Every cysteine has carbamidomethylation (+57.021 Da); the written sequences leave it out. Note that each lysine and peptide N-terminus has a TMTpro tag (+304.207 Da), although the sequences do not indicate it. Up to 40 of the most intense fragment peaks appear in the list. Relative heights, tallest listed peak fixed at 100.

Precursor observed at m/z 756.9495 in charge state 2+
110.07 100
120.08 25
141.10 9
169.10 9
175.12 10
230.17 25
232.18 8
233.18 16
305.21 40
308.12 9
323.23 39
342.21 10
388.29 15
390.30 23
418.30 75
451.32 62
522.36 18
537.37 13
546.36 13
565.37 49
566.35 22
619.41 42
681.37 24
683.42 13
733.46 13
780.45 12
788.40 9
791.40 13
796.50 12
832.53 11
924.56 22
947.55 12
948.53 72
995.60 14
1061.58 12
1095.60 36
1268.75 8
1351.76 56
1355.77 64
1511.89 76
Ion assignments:
immonium F	120.08
internal PA-CO	141.10
internal PA	169.10
cleaved tag	305.21
a1	390.30
b1	418.30
y1	451.32
a2	537.37
b2	565.37
y2	566.35
y3	681.37
b4	733.46
y4	780.45
b5	832.53
b6	947.55
y6	948.53
y7	1095.60
Best match: LFPAVDDK 0.99
Modified residues: only the fixed ones; Matched intensity: 46%; Measured neutral mass: 1511.884 Da; Residues the ladder does not order: P3-A4

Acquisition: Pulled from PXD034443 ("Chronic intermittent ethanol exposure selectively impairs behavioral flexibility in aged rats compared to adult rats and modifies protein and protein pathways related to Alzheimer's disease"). The sample was prepared from Rattus norvegicus. Conditions of this sample: material: hippocampus; time: aged (70 weeks old at start); tmt mix: ethanol gavage and water gavage rats; fraction: 10. The enzyme used for digestion was trypsin. The mass spectrometer used for acquisition was Q Exactive HF.